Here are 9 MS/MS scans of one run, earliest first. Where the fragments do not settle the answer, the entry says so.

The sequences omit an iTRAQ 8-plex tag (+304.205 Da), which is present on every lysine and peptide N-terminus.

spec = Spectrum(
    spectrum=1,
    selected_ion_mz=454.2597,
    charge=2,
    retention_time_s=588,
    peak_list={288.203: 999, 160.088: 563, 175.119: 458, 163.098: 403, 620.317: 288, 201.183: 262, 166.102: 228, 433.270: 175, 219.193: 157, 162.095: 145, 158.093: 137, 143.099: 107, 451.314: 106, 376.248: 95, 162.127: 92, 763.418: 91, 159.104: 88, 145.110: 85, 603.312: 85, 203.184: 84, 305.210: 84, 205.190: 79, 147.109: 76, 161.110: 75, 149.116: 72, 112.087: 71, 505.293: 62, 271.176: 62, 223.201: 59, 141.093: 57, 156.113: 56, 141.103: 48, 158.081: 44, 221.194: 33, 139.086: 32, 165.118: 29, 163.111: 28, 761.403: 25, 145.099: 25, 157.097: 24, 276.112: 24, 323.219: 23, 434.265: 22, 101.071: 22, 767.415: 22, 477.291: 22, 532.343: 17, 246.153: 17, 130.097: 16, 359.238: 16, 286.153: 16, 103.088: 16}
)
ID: none found

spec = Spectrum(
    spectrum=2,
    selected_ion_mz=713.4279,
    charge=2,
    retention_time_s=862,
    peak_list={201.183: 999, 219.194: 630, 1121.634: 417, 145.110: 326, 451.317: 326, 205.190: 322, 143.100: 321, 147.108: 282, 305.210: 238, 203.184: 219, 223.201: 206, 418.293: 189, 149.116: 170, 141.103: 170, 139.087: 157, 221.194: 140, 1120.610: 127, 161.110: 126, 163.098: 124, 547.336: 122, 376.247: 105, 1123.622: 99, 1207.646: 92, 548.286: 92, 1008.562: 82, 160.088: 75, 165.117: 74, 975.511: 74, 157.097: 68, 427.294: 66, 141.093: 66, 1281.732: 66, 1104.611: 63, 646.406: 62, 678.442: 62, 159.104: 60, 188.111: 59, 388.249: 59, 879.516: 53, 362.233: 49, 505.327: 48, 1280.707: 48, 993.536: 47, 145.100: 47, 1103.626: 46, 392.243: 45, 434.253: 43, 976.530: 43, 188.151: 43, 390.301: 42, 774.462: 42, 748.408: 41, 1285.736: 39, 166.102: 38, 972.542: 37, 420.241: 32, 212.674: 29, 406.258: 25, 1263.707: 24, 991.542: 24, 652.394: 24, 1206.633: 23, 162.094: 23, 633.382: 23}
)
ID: IEVQSNK
Conf.: about even
Fragment ions:
m/z 451.317: y1
m/z 652.394: y3
m/z 879.516: y5
m/z 1008.562: y6
m/z 418.293: b1
m/z 547.336: b2
m/z 646.406: b3
m/z 774.462: b4
m/z 991.542: y6-NH3
m/z 390.301: a1
m/z 305.210: cleaved tag

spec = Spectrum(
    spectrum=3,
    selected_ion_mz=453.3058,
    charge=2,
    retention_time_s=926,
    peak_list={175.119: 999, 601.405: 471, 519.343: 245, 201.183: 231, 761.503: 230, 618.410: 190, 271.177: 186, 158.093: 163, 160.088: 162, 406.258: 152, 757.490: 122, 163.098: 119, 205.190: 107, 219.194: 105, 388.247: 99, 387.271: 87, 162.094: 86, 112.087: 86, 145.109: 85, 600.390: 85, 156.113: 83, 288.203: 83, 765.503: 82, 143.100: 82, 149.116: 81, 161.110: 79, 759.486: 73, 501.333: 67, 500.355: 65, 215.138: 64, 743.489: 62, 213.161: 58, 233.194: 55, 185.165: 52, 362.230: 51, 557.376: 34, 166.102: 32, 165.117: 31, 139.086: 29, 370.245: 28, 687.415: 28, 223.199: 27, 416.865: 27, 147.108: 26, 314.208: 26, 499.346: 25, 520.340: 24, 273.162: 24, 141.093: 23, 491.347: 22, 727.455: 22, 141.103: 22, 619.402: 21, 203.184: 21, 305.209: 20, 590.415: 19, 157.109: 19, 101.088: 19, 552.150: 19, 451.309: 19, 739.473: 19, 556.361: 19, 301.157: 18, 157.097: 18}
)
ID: unknown

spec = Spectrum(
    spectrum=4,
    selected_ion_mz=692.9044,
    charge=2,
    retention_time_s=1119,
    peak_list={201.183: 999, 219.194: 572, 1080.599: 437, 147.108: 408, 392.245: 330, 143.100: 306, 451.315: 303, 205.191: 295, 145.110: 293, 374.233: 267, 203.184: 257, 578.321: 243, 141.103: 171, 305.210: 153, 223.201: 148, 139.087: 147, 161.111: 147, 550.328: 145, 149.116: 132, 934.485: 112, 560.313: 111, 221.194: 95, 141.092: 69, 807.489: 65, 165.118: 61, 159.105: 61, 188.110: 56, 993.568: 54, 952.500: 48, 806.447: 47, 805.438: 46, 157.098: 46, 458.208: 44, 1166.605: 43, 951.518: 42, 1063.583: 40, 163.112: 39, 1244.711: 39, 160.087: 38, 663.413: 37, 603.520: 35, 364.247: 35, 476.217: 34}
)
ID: unassigned

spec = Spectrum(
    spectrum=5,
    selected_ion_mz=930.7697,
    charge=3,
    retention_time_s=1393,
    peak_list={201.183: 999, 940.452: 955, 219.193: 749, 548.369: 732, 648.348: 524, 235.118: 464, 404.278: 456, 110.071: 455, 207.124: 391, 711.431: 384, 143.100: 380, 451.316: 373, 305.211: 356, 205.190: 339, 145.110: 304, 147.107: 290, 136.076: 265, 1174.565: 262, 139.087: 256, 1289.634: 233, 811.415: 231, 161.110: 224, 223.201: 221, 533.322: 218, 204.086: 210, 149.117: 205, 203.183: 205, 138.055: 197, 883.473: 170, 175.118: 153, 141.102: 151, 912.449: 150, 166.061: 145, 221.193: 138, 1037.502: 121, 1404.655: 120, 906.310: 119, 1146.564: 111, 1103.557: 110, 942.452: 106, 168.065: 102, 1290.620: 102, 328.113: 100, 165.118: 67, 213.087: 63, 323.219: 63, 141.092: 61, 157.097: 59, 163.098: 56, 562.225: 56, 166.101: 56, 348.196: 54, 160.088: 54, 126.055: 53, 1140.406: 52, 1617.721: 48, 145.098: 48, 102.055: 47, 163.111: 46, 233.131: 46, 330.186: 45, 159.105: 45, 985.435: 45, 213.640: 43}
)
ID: not identified

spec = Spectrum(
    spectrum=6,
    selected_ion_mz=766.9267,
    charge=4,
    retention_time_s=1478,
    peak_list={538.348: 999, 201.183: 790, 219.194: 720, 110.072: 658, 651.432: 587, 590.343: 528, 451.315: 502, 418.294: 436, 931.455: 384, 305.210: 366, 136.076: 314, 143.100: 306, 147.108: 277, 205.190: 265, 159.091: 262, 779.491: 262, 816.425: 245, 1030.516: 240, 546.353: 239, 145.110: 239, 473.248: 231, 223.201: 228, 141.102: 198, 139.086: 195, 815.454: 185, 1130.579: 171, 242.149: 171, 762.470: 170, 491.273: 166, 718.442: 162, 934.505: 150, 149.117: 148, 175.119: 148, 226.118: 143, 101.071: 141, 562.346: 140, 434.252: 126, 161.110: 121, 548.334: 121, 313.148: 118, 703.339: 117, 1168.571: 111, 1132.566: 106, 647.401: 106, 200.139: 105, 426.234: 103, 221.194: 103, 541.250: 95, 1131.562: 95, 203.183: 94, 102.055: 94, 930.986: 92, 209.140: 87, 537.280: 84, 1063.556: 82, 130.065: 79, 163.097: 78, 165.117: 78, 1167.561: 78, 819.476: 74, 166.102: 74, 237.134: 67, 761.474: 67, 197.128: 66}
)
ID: unassigned

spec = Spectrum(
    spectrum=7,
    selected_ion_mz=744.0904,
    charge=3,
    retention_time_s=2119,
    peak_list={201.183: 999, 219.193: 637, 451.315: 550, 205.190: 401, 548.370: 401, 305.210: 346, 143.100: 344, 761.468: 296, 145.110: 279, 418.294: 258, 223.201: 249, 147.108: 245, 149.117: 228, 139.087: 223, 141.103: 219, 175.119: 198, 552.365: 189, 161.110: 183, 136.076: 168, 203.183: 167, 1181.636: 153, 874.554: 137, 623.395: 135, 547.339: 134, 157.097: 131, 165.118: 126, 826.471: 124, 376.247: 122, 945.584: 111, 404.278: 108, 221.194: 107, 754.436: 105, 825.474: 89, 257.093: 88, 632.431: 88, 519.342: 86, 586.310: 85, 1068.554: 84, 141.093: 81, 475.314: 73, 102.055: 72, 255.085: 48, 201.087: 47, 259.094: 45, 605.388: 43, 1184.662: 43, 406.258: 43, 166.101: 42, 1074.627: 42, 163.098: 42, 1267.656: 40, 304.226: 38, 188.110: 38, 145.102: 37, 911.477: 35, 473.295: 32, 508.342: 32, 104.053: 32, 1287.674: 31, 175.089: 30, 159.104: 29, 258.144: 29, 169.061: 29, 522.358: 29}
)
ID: no peptide assigned

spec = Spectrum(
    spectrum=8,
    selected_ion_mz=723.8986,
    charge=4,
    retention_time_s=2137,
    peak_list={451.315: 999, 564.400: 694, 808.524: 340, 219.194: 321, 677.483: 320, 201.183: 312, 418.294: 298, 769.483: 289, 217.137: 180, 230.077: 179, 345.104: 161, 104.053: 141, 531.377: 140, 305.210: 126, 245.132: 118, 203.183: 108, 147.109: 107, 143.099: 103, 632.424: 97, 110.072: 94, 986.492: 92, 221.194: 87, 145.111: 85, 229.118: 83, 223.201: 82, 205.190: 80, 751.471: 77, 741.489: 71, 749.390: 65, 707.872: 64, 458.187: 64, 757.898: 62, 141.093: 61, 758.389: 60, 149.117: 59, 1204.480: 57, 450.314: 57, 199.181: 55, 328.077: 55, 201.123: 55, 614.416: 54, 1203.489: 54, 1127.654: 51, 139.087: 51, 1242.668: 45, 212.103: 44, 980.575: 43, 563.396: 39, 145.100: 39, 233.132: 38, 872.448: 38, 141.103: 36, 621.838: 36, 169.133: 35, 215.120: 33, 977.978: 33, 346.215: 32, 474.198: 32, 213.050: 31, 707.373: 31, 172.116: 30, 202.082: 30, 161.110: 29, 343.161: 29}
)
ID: not identified

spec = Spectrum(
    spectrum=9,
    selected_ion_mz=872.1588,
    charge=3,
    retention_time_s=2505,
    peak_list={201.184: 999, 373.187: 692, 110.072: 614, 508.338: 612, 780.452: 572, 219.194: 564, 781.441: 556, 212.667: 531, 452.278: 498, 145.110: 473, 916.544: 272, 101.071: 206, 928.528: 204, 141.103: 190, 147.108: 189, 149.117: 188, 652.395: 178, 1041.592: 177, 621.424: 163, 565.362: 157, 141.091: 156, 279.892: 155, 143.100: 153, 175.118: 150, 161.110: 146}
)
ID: unidentified

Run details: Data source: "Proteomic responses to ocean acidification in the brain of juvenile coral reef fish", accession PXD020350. The origin of the sample is Acanthochromis polyacanthus. Experimental condition: material: whole brain; time: juvenile, 5 weeks old; extract: protein, tryptic peptides, SCX fractionated; mixed channels: control and elevated CO2 (short-term, long-term, inter-generational) for sensitive and tolerant parental phenotypes. The sample was digested using trypsin. Instrument used: Q Exactive HF.